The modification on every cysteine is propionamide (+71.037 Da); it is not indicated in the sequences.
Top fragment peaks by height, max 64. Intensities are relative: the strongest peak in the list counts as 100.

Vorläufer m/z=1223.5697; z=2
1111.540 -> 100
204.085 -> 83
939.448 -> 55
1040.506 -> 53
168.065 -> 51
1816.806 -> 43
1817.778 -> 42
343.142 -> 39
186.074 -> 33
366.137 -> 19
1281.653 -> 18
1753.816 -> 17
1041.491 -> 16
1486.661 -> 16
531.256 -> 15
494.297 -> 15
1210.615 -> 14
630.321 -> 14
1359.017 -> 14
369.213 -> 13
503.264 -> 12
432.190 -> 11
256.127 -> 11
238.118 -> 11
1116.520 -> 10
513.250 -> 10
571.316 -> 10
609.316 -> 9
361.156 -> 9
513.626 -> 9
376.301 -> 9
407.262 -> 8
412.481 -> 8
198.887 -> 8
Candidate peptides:
- VSCLGVTDDGM(+15.99)AVATGSWDSFLK 0.99
Chemical formula: C105H164N26O37S2
Monoisotopic mass: 2445.1192 Da
Bond coverage: 11 of 22
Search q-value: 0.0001
Precursor neutral mass: 2445.125 Da
Stretches of unproven order: V1-C3, L4-G5, T7-M11, G16-W18, F21-K23
Fragment ions:
1111.540 -> 100 y10
204.085 -> 83 unassigned
939.448 -> 55 y8
1040.506 -> 53 y9
168.065 -> 51 unassigned
1816.806 -> 43 y17
1817.778 -> 42 unassigned
343.142 -> 39 b3-H2O
186.074 -> 33 unassigned
366.137 -> 19 unassigned
1281.653 -> 18 y12
1753.816 -> 17 unassigned
1041.491 -> 16 unassigned
1486.661 -> 16 unassigned
531.256 -> 15 b5
494.297 -> 15 y4
1210.615 -> 14 y11
630.321 -> 14 b6
1359.017 -> 14 unassigned
369.213 -> 13 unassigned
503.264 -> 12 a5
432.190 -> 11 int SCLG
256.127 -> 11 unassigned
238.118 -> 11 unassigned
1116.520 -> 10 unassigned
513.250 -> 10 b5-H2O
571.316 -> 10 unassigned
609.316 -> 9 y5
361.156 -> 9 b3
513.626 -> 9 unassigned
376.301 -> 9 unassigned
407.262 -> 8 y3
412.481 -> 8 unassigned
198.887 -> 8 unassigned

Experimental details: Derived from Homo sapiens. Digested with trypsin. Mass spectrometer: Q Exactive HF. Fragmentation method: HCD.